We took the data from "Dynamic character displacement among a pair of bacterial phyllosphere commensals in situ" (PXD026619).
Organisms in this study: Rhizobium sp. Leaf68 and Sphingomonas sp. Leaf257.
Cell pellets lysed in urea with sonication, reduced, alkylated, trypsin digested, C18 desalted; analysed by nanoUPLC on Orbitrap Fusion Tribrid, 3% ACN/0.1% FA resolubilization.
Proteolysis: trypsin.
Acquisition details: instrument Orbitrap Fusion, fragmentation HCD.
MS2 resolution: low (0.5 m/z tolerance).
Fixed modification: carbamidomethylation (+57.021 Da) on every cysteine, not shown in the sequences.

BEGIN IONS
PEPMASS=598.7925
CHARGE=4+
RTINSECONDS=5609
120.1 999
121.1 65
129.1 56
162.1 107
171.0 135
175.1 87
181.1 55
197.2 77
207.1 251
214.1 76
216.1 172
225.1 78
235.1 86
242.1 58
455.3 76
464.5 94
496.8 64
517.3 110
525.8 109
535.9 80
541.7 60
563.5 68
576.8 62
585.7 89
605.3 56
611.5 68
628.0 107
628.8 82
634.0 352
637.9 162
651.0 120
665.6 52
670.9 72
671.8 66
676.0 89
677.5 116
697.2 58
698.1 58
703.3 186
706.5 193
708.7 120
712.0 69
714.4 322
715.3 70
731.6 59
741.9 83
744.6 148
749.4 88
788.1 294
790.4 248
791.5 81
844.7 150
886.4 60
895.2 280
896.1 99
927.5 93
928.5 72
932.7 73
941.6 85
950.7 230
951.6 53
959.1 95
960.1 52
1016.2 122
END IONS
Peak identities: 120.1: imm F, 634.0: y15-H2O^3, 714.4: y17-H2O^3 or y17-NH3^3, 788.1: y12^2, 895.2: y14^2, 207.1: a2, 790.4: y6, 703.3: y5, 844.7: y13^2, 744.6: y11^2, 651.0: b11-H2O^2, 517.3: y4, 525.8: y12^3, 959.1: y15^2, 464.5: y7^2, 927.5: y7, 676.0: y10^2, 749.4: y18^3, 175.1: y1, 235.1: b2, 791.5: y6+i, 563.5: y13^3, 611.5: y9^2, 496.8: y11^3
ID: FSQIQTLSHEFFHSWNVER (confidence 0.99)
PTMs: none
Formula: C110H154N30O31
Precursor error: +0.5 ppm
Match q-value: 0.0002
Protein: PDZ domain-containing protein (N4G62_18260, A0ABU5LW54)
Location: 293-311
Measured neutral mass: 2391.141 Da